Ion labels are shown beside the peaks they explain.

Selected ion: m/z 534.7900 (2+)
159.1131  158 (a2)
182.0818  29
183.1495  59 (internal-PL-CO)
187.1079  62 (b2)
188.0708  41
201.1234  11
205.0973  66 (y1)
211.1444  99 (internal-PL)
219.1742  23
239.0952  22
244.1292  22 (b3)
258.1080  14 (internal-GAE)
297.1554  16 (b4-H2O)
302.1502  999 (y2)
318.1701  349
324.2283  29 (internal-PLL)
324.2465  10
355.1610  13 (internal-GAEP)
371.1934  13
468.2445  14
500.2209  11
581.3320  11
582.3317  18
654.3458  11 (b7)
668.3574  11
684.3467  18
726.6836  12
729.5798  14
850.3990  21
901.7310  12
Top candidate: SVGAEPLLPW
Conf.: very strong, 99%
Lower-ranked matches: none in contention
Modified residues: none
Molecular formula: C51H77N11O14
Intensity explained: 71%
Bond coverage: 5 of 9
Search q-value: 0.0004
Organism: Mus musculus
Neutral mass: 1067.565 Da
Termini: one end was not made by the enzyme
Residues whose order the peaks leave open: S1-V2, A4-L7

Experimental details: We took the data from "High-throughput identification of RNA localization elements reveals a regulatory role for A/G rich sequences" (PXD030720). Sample: Mus musculus. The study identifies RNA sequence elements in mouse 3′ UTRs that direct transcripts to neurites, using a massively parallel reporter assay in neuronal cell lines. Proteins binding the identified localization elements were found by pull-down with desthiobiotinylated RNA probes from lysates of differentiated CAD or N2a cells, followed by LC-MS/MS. Recorded for this sample: material: RNA pull-down eluate from differentiated neuronal cell lysate; extract: desthiobiotinylated RNA affinity purification. Proteolysis: trypsin. Acquisition instrument: Q Exactive HF. Peaks come from MaxQuant's processed lists, in which most multiply charged fragments are given as 1+.